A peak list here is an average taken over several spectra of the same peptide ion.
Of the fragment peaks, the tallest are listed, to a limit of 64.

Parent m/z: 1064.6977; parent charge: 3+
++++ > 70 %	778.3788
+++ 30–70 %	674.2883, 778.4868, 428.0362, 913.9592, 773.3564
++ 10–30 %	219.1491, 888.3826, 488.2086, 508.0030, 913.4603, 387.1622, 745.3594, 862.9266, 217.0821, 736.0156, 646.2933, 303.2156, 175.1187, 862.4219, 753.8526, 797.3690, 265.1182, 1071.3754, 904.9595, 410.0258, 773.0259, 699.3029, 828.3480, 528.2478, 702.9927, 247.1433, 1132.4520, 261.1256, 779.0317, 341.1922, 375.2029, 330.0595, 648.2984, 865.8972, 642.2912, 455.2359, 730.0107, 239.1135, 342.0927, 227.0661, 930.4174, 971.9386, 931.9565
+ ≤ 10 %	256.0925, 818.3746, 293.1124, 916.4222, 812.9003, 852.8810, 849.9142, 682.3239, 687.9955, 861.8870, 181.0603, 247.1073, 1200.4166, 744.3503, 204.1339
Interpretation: RDDTWVDEDEY(ph)EDDEEY(ph)EDENHGK
Chance of being right: 0.99
PTMs: phosphorylation on Y11 and phosphorylation on Y17 | Elemental formula: C125H172N32O63P2 | Residues whose order the peaks leave open: R1-D3, E8-D9, E10-E15, D19-E20, G23-K24
Fragment assignments: 674.29 b5, 773.36 b6, 888.38 b7, 488.21 b4, 387.16 b3, 745.36 a6, 646.29 a5, 1071.38 y8, 699.30 y6, 828.35 y7, 1132.45 b9, 341.19 y3, 455.24 y4, 1200.42 y9, 204.13 y2

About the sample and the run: Sample organism: Escherichia coli. MS/MS fragmentation: HCD.